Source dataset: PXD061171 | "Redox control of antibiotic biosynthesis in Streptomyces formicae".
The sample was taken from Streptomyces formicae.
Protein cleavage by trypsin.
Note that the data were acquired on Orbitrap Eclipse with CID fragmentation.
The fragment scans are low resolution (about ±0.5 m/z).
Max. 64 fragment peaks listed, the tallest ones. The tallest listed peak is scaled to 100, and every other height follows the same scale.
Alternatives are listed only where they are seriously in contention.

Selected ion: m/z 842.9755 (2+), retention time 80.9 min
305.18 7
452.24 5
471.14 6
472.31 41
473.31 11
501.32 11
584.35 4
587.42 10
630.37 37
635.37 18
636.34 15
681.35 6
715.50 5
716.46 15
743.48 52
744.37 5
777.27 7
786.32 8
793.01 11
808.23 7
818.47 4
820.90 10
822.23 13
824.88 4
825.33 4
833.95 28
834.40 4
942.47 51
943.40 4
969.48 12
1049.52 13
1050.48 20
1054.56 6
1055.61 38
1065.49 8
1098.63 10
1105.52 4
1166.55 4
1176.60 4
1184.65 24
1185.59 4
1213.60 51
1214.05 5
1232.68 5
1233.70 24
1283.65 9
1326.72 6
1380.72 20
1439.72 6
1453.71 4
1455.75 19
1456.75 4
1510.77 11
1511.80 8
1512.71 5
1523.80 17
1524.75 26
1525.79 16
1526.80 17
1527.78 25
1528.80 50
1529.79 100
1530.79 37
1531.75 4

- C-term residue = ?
  Arginine, R.

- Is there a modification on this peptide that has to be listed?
  Yes, the peptide carries a TMTpro tag on the N-terminus.

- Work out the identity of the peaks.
  * 472.31 = y4+
* 501.32 = b2+
* 587.42 = y5+
* 630.37 = b3+
* 715.50 = a4+
* 716.46 = y6+
* 743.48 = b4+
* 744.37 = b4+ iso1
* 833.95 = prec-H2O++
* 942.47 = y8+
* 943.40 = y8+ iso1
* 969.48 = b6+
* 1055.61 = y9+
* 1098.63 = b7+
* 1166.55 = y10-H2O+
* 1184.65 = y10+
* 1213.60 = b8+
* 1283.65 = y11+
* 1326.72 = b9+
* 1439.72 = b10+
* 1510.77 = b11+
* 1511.80 = b11+ iso1

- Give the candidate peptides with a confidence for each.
  (tmtpro)-PVELPEEDLLAR
Estimated confidence: very strong

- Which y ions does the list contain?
  y4, y5, y6, y8, y9, y10 and y11.

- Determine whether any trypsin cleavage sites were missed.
  Zero.

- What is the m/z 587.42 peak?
  That peak, m/z 587.42, is y5+: the last 5 residues (DLLAR), charge 1+.